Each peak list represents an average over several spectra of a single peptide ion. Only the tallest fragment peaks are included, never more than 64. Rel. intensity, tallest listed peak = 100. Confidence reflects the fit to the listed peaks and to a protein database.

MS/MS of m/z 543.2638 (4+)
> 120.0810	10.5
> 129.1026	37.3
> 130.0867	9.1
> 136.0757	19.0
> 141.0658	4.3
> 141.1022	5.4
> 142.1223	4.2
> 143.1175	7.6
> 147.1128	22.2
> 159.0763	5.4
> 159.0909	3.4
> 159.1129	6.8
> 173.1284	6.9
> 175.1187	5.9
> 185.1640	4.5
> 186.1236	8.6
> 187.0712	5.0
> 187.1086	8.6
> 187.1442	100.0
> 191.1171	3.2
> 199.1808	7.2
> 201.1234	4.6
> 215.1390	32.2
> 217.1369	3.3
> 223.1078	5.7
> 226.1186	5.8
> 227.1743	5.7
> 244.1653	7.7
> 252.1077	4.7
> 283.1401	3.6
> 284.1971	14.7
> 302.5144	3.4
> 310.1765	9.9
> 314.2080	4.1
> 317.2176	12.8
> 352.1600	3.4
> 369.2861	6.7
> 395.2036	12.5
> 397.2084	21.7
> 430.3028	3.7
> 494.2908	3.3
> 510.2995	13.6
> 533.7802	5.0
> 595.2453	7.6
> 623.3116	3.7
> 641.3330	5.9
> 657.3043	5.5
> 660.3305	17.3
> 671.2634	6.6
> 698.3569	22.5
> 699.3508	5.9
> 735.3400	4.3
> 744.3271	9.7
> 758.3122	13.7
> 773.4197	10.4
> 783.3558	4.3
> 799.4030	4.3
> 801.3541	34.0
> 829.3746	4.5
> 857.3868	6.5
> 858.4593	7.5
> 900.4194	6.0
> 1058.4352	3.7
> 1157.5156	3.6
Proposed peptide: TIVSDGKPQTDNDTGMISYK - firm, 99%
Mods: none
Calculated monoisotopic mass: 2169.0260 Da
Intensity explained: 54%
Protein: Uncharacterized lipoprotein YgdI (ygdI, P65292)
Residues: 34-53
Protein's organism: Escherichia coli
Order not fixed by the main ion series: T1-I2, S4-K7, P8-D13, M16-I17
Matched peaks: 129.1026 is y1-H2O; 130.0867 is y1-NH3; 136.0757 is immonium Y; 141.0658 is internal TG-H2O; 147.1128 is y1; 159.0763 is internal TG; 159.1129 is internal VS-CO; 173.1284 is internal IS-CO; 186.1236 is internal GK; 187.1086 is internal VS; 187.1442 is a2; 201.1234 is internal IS; 215.1390 is b2; 226.1186 is internal PQ; 310.1765 is y2; 314.2080 is b3; 397.2084 is y3; 641.3330 is y5; 671.2634 is internal PQTDND; 698.3569 is y6; 699.3508 is y6 M+1; 735.3400 is y13²⁺; 799.4030 is y7

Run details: The biological source of the sample is Escherichia coli. Fragmentation was done with HCD.